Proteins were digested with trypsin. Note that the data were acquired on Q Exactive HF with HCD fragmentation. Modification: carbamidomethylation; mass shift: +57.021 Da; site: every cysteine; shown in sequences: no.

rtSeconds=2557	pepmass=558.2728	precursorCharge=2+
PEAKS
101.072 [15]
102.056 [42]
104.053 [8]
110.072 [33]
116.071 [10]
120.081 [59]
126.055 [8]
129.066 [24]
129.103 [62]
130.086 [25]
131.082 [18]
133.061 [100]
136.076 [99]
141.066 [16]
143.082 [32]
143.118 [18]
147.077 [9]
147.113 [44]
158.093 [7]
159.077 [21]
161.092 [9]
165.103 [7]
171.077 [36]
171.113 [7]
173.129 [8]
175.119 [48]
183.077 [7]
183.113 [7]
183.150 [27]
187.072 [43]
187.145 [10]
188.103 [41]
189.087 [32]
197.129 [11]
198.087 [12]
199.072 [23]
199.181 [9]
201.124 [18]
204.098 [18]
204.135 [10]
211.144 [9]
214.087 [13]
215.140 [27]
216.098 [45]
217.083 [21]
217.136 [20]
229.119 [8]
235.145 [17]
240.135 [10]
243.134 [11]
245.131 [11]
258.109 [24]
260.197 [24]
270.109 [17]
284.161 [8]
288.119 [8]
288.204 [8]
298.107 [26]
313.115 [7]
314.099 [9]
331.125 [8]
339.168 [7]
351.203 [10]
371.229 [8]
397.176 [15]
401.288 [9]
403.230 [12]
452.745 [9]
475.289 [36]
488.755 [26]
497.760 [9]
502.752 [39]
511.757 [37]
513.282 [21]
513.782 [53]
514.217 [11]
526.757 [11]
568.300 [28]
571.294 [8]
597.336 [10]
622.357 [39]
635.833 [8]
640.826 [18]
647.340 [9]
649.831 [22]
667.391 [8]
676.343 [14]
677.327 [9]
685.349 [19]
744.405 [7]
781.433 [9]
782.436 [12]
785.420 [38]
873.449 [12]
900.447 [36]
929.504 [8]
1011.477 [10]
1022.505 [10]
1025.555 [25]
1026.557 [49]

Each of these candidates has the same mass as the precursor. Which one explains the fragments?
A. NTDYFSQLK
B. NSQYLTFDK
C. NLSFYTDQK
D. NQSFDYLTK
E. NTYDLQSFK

NTDYFSQLK, choice A. Matched fragment ions of the b and y series: 8 for A, 1 for B, 1 for C, 2 for D and 4 for E.

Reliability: 0.99
Peaks accounted for:
m/z 101.072: immonium Q
m/z 120.081: immonium F
m/z 129.103: y(1)-H2O
m/z 130.086: y(1)-NH3
m/z 136.076: immonium Y
m/z 147.113: y(1)
m/z 188.103: a(2)
m/z 198.087: b(2)-H2O
m/z 199.072: b(2)-NH3
m/z 216.098: b(2)
m/z 260.197: y(2)
m/z 313.115: b(3)-H2O
m/z 314.099: b(3)-NH3
m/z 331.125: b(3)
m/z 371.229: y(3)-NH3
m/z 475.289: y(4)
m/z 622.357: y(5)
m/z 785.420: y(6)
m/z 900.447: y(7)
Likely interfering peptide: ASEAGEVPFNHEILR (3+, m/z 556.95): b(2) 159.077, y(1) 175.119, b(3) 288.119, y(2) 288.204, y(3) 401.288, y(5) 667.391, y(6) 781.433, y(8) 1025.555